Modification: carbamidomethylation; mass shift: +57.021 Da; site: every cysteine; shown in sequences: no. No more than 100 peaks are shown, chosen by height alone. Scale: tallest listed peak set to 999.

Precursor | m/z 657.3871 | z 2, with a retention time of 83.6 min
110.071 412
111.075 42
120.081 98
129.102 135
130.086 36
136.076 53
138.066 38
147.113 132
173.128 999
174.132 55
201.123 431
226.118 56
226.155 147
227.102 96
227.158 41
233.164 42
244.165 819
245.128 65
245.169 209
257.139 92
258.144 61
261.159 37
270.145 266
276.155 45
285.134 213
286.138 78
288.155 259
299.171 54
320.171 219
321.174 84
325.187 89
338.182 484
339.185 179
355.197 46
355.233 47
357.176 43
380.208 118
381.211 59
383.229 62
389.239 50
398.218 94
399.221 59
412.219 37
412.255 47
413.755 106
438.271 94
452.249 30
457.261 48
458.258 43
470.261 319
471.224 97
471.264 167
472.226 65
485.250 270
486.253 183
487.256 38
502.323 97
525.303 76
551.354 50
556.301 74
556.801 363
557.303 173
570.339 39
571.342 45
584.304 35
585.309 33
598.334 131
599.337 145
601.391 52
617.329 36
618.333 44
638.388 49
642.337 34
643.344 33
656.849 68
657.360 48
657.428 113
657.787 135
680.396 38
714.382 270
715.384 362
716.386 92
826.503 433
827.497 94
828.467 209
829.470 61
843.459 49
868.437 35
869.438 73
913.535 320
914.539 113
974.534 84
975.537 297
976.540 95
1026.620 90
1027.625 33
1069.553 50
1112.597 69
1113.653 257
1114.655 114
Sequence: SLSLSPQVLIEK (prob. 0.99)
Modified residues: none
Theoretical neutral mass: 1312.7602 Da
Explained intensity: 37%
Cleavages seen: 9 of 11
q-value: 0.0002
From protein: Ammonium-dependent carbamoyl phosphate synthetase (A0A0F7ST74)
Location: 266-277
Organism: Phaffia rhodozyma
Precursor neutral mass: 1312.760 Da
Stretches of unproven order: S1-L2, P6-Q7
Annotation: 129.102: y1-H2O, 130.086: y1-NH3, 147.113: y1, 173.128: a2, 174.132: a2 isotope, 201.123: b2, 258.144: y2-H2O, 270.145: b3-H2O, 276.155: y2, 288.155: b3, 325.187: internal PQV, 383.229: b4-H2O, 389.239: y3, 412.219: internal SPQV, 413.755: y7 2+, 438.271: internal PQVL, 470.261: b5-H2O, 471.264: b5-H2O isotope, 502.323: y4, 551.354: internal PQVLI, 601.391: y5, 680.396: internal PQVLIE, 826.503: y7, 913.535: y8, 914.539: y8 isotope, 1026.620: y9, 1027.625: y9 isotope, 1113.653: y10, 1114.655: y10 isotope

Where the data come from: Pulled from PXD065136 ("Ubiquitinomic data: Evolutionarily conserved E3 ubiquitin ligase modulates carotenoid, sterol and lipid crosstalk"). The sample was sourced from Phaffia rhodozyma. The study asks how the E3 ubiquitin ligase PTR1 regulates carotenoid, sterol and lipid metabolism in the astaxanthin-producing yeast Xanthophyllomyces dendrorhous. Ubiquitinated peptides from wild-type strain CBS 6938 cells were compared with those from a PTR1-disrupted mutant. Sample conditions: strain: CBS 6938; genotype: wild type; material: cells; time: 12 h culture; extract: K-ε-GG ubiquitin remnant peptide enrichment. Enzyme used for proteolysis: trypsin. Acquisition details: instrument Q Exactive HF-X, fragmentation HCD.